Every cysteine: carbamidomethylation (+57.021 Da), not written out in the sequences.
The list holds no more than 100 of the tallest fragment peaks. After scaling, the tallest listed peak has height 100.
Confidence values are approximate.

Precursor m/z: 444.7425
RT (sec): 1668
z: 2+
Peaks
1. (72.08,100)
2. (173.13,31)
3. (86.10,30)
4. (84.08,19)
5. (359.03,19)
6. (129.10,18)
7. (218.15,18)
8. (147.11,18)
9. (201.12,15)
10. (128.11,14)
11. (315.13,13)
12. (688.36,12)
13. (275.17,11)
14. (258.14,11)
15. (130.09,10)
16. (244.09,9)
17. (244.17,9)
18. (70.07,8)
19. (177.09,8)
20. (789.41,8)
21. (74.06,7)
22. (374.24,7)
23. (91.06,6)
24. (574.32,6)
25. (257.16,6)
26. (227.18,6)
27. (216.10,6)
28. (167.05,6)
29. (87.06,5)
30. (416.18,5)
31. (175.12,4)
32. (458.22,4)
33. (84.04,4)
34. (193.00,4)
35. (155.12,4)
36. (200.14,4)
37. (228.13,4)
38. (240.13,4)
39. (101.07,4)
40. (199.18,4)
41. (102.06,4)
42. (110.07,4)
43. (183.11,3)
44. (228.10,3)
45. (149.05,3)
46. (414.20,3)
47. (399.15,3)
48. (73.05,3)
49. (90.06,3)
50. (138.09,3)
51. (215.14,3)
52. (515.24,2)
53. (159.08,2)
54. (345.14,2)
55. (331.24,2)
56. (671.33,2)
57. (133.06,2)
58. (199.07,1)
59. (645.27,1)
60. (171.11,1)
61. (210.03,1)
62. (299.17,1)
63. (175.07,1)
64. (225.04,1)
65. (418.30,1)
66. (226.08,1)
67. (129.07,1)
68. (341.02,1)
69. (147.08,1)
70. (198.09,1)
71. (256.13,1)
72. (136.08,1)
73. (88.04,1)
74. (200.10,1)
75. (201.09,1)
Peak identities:
* 147.11 = y1 +K
* 275.17 = y2 +Q
* 374.24 = y3 +V
* 574.32 = y5 +EA
* 688.36 = y6 +N
* 789.41 = y7 +T
* 201.12 = b2 +VT
* 515.24 = b5 +NEA
* 129.10 = y1-18
* 130.09 = y1-17
* 257.16 = y2-18
* 258.14 = y2-17
* 671.33 = y6-17
* 183.11 = b2-18
* 173.13 = a2
* 171.11 = internal-AV
* 198.09 = internal-TN-18
* 200.14 = internal-VQ-28
* 201.09 = internal-EA
* 216.10 = internal-TN
* 226.08 = internal-NE-18
* 228.13 = internal-VQ
* 244.09 = internal-NE
* 299.17 = internal-AVQ
* 315.13 = internal-NEA
* 345.14 = internal-TNE
* 414.20 = internal-NEAV
* 416.18 = internal-TNEA
* 72.08 = immonium V
* 74.06 = immonium T
* 84.04 = immonium E-18
* 84.08 = immonium K-17
* 87.06 = immonium N
* 101.07 = immonium Q
* 102.06 = immonium E
Plausible peptides:
* VTNEAVQK 0.99
Formula: C37H65N11O14 | Cleavages seen: 6 of 7 | Order not shown by the fragments: E4-A5

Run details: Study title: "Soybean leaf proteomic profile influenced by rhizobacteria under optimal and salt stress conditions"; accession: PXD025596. Organism of origin: Glycine max. Sample details: material: leaf; setting: growth chamber, vermiculite; time: 28 days after planting. Peptides were generated by digestion with trypsin. Spectra from Q Exactive HF.